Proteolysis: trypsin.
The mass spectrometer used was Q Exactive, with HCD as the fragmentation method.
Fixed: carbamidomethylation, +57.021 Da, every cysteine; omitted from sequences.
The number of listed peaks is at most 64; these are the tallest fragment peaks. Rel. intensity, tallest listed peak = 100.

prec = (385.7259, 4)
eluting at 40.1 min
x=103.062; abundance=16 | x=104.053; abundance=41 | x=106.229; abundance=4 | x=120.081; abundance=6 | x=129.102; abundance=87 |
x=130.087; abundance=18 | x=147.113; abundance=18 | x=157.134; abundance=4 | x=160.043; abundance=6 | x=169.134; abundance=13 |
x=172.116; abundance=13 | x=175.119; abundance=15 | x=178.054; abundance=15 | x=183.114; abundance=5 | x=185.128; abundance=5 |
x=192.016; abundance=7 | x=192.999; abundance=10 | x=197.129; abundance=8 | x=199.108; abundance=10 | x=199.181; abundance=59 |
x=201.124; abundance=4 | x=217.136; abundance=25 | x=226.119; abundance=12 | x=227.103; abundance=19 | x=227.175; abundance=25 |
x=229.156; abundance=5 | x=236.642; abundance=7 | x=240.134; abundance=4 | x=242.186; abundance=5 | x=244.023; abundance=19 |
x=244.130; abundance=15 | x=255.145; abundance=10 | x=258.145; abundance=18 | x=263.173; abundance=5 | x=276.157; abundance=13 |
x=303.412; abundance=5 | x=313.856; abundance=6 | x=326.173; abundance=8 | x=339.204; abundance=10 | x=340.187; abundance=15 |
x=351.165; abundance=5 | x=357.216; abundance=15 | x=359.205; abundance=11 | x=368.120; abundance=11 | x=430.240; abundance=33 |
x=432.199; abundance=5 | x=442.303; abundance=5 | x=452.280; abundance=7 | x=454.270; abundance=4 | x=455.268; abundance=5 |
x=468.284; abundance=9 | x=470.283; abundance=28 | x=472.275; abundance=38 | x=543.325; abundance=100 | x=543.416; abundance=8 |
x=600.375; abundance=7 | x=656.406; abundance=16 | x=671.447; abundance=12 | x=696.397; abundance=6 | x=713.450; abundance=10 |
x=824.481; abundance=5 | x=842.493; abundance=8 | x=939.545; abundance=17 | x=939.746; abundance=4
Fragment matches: 147.113 (y(1)+ +K) | 276.157 (y(2)+ +E) | 472.275 (y(4)+ +PV) | 236.642 (y(4)++) | 600.375 (y(5)+ +K) | 713.450 (y(6)+ +L) | 842.493 (y(7)+ +E) | 939.545 (y(8)+ +P) | 470.283 (y(8)++) | 313.856 (y(8)+++) | 129.102 (y(1)-H2O+) | 130.087 (y(1)-NH3+) | 258.145 (y(2)-H2O+) | 357.216 (y(3)-H2O+) | 454.270 (y(4)-H2O+) | 824.481 (y(7)-H2O+) | 217.136 (a(2)+) | 326.173 (int PVE) | 340.187 (int LPE) | 468.284 (int KLPE) | 104.053 (imm M)
Putative peptide: MLDKLPELKPVEK
Match probability: 99%
Competing matches: n/a
Elemental formula: C70H122N16O20S; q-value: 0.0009; Precursor neutral mass: 1538.874 Da